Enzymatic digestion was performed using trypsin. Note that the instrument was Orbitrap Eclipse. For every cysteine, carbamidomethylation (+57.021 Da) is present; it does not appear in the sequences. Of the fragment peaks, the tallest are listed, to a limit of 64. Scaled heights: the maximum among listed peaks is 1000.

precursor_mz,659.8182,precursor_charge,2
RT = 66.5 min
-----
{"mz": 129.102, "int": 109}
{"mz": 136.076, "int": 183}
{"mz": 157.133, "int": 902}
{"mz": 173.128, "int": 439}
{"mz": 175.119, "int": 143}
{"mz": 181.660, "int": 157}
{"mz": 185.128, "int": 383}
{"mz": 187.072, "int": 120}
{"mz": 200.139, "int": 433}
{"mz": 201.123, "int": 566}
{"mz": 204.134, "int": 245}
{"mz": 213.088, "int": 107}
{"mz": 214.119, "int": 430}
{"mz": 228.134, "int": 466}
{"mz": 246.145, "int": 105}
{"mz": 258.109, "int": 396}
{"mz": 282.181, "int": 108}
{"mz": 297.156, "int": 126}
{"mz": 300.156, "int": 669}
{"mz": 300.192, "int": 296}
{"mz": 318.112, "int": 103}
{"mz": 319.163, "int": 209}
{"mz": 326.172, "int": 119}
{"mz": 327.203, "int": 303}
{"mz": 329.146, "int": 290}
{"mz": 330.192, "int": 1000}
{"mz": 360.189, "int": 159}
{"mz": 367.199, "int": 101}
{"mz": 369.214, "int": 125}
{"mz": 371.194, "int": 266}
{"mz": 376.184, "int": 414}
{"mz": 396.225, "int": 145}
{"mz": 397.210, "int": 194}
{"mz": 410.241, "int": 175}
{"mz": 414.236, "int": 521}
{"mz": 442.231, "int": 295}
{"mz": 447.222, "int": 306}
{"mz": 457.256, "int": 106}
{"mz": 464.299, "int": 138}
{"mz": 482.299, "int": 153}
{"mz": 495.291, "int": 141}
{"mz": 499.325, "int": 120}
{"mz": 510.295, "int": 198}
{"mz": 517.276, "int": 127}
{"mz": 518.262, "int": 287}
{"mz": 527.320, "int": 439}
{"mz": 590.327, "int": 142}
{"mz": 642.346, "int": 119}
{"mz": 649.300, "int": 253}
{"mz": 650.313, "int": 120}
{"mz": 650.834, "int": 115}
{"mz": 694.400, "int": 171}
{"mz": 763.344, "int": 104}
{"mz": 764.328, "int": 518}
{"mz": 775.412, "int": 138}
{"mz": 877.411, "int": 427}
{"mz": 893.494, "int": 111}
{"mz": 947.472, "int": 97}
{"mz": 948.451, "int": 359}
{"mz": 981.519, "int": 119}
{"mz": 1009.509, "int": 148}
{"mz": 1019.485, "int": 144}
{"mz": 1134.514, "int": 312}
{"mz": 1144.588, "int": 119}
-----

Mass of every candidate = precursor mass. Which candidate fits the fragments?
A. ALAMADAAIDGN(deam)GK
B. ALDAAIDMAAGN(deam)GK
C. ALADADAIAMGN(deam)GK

B fits best.

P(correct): 98%
Annotation:
129.102 → y1-H2O
157.133 → a2
185.128 → b2
204.134 → y2
258.109 → int. DAA
300.156 → b3
318.112 → int. DMA
319.163 → y3
371.194 → b4
376.184 → y4
414.236 → a5
442.231 → b5
447.222 → y5
518.262 → y6
649.300 → y7
764.328 → y8
877.411 → y9
948.451 → y10
1019.485 → y11
1134.514 → y12